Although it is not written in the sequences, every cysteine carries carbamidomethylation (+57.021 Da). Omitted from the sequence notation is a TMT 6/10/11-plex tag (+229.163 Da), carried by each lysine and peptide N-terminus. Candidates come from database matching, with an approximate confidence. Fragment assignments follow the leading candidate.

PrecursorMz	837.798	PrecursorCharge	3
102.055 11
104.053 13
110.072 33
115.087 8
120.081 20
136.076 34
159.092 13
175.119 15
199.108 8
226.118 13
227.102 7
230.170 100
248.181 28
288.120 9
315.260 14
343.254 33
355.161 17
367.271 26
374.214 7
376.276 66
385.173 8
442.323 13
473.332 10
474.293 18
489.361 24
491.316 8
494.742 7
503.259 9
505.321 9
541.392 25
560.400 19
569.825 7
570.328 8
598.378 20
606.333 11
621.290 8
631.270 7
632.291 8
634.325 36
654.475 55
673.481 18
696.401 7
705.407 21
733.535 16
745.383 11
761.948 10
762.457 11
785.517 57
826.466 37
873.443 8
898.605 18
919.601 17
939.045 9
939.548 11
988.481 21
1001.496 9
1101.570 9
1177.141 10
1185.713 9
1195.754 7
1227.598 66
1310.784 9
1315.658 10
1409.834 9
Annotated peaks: y1 (175.119), y3 (374.214), y4 (503.259), y6 (745.383), y7 (873.443), y8 (1001.496), y10 (1227.598), b1 (343.254), b2 (442.323), b3 (541.392), b4 (654.475), b5 (785.517), b6 (898.605), b9 (1185.713), a1 (315.260), int. TGE (288.120), int. PEQ (355.161), E immonium (102.055), M immonium (104.053), intact tag (230.170)
Best candidate: IVVLMLTGEVPEQQLEEAQR
Estimated confidence: 99%
Calculated mass: 2510.3617 Da; Share of listed intensity explained: 42%; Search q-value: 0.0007; Taxon: Homo sapiens

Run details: The sample was prepared from Homo sapiens. Sample details: run type: fraction series; material: synovial tissue; mixed groups: rheumatoid arthritis pools and osteoarthritis pools; extract: high pH reversed-phase peptide fraction. Digest: trypsin. Run on Q Exactive, fragmented with HCD.